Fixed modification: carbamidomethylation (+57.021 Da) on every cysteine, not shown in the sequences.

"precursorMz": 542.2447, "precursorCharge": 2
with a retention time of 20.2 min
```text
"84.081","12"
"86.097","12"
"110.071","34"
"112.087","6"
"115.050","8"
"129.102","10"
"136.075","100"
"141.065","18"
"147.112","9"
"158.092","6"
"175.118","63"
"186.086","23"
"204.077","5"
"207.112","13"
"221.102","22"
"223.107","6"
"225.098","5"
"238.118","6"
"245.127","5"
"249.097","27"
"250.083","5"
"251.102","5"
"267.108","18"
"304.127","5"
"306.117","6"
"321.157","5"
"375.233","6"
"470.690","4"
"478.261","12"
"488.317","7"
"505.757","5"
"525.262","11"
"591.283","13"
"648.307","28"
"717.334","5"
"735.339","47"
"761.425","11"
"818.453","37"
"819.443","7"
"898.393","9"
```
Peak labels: 175.118 = y1+, 591.283 = y4+, 648.307 = y5+, 735.339 = y6+, 898.393 = y7+, 115.050 = b2+, 186.086 = b3+, 717.334 = y6-H2O+, 158.092 = a3+, 223.107 = int(YS-CO), 251.102 = int(YS), 112.087 = immonium R-NH3, 136.075 = immonium Y
Suggested sequence: GGAYSGPTW(+31.99)R
Confidence in the match: 0.85
PTMs: dioxidation on W9
Elemental formula: C47H66N14O16
Monoisotopic mass: 1082.4781 Da
Backbone bonds with an ion: 6 of 9
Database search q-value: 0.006
Order not fixed by the main ion series: P7-W9

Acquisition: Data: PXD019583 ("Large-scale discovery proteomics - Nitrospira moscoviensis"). The sample was obtained from Nitrospira moscoviensis. For digestion, trypsin was used. Measurements were performed with Q Exactive as the instrument.